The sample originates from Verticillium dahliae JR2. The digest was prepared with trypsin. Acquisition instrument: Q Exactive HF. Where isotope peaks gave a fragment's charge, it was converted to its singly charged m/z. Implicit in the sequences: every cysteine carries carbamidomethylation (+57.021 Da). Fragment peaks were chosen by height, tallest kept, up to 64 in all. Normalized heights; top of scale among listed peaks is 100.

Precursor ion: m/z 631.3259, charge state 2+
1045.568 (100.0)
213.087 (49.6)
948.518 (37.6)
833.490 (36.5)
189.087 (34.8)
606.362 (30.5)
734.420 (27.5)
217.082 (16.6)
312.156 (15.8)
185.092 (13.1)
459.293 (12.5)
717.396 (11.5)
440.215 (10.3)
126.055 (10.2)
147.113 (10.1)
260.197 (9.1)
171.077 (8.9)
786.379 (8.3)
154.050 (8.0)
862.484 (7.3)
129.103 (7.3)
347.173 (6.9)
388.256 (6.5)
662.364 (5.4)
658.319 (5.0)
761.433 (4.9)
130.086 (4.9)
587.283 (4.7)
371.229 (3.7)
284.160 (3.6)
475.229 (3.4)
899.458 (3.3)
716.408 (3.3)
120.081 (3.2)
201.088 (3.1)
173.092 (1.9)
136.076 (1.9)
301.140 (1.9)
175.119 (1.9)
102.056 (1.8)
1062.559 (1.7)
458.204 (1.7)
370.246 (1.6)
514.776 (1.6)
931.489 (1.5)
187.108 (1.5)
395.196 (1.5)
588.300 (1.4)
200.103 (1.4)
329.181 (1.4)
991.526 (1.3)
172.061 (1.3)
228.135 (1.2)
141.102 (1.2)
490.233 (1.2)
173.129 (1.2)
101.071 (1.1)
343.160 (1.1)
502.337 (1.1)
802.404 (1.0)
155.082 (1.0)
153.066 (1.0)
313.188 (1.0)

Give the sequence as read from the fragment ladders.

In neutral form, the 2+ precursor at m/z 631.3259 has a mass of 1260.637 Da.

We read the y series from the C-terminus, starting from water plus a proton (19.018):
y1 147.113: +128.095 = K
y2 260.197: +113.084 = L/I
y3 388.256: +128.059 = Q
y4 459.293: +71.037 = A
y5 606.362: +147.069 = F
y6 734.420: +128.058 = Q
y7 833.490: +99.070 = V
y8 948.518: +115.028 = D
y9 1045.568: +97.050 = P
Taking the last y ion from MH+ leaves 216.08 = a gap (could be D + T, or E + S, in either order)

Together the steps give <216.08>PDVQFAQLK, with each open stretch written as its mass. Read L as L or I.

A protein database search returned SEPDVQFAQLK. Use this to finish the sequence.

216.08: SE, 216.075 by calculation
The peptide's calculated mass is 1260.635 Da.

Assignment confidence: 99%
Ions assigned: [(101.07, "imm Q"), (102.06, "imm E"), (120.08, "imm F"), (129.10, "y1-H2O"), (130.09, "y1-NH3"), (147.11, "y1"), (185.09, "internal PD-CO"), (189.09, "a2"), (200.10, "internal AQ"), (213.09, "internal PD"), (217.08, "b2"), (228.14, "internal VQ"), (260.20, "y2"), (312.16, "internal PDV"), (313.19, "internal AQL"), (343.16, "internal DVQ"), (347.17, "internal QFA"), (370.25, "y3-H2O"), (371.23, "y3-NH3"), (388.26, "y3"), (440.22, "internal PDVQ"), (459.29, "y4"), (475.23, "internal QFAQ"), (490.23, "internal DVQF"), (514.78, "y9-NH3++"), (587.28, "internal PDVQF"), (606.36, "y5"), (658.32, "internal PDVQFA"), (717.40, "y6-NH3"), (734.42, "y6"), (833.49, "y7"), (931.49, "y8-NH3"), (948.52, "y8"), (1045.57, "y9")]